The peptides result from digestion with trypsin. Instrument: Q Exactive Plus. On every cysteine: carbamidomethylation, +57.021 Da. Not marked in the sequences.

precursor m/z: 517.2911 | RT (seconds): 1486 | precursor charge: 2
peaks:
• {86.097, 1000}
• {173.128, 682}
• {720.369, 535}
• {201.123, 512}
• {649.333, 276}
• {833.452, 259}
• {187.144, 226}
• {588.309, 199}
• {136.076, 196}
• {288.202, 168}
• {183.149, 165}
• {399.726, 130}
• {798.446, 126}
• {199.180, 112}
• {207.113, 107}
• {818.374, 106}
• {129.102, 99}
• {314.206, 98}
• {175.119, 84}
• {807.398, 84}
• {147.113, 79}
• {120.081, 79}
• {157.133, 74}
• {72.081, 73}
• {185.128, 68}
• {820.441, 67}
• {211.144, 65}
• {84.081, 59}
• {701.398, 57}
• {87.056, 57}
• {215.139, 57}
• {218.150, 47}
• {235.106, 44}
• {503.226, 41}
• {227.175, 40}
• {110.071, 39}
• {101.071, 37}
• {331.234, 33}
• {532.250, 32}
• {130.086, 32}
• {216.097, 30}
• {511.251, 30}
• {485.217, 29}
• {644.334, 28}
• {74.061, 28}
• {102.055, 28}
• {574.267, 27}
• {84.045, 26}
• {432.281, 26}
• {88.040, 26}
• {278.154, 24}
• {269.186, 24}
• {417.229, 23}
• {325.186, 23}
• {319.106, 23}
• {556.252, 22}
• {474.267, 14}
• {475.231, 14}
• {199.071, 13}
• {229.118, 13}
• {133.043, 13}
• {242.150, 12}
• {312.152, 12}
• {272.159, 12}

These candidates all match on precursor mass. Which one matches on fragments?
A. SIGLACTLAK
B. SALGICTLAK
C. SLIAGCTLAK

Choose C, SLIAGCTLAK.

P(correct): 99%
What each peak is:
147.113 y(1)
218.150 y(2)
331.234 y(3)
432.281 y(4)
649.333 y(6)
720.369 y(7)
833.452 y(8)
417.229 y(8)^2
201.123 b(2)
314.206 b(3)
129.102 y(1)-H2O
130.086 y(1)-NH3
173.128 a(2)
157.133 int IA-CO
185.128 int IA
187.144 int TL-CO
199.180 int LI-CO
215.139 int TL
227.175 int LI
242.150 int IAG
319.106 int GCT
74.061 immonium T
84.081 immonium K-NH3
86.097 immonium L/I
133.043 immonium C(cam)